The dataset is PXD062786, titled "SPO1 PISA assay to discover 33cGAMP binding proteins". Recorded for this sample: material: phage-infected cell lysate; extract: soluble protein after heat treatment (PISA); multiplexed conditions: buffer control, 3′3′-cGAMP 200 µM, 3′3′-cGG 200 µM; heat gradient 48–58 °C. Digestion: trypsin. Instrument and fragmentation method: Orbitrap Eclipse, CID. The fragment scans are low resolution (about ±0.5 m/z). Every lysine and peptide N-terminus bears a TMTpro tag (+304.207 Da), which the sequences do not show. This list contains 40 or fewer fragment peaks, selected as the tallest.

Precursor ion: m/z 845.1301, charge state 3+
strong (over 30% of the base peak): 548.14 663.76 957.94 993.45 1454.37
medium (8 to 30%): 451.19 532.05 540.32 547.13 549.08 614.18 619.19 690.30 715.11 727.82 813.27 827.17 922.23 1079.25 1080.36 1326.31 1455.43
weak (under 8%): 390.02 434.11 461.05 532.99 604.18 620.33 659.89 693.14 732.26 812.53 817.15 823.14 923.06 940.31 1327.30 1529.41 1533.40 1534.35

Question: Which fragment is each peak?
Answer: 451.19 y1 | 548.14 y2 | 619.19 y3 | 690.30 y4 | 1079.25 y7 | 540.32 y7++ | 604.18 y8++ | 547.13 b2 | 715.11 b4 | 940.31 b6 | 614.18 b9++ | 1326.31 b10 | 663.76 b10++ | 1454.37 b11 | 727.82 b11++ | 957.94 b15++ | 993.45 b16++ | 922.23 b14++ or b6-H2O | 549.08 y2 isotope | 620.33 y3 isotope | 1080.36 y7 isotope | 1327.30 b10 isotope | 1455.43 b11 isotope

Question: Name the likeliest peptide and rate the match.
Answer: ELPAPQSEAVQPEYAAPK
Posterior probability: 99%
Other candidates: -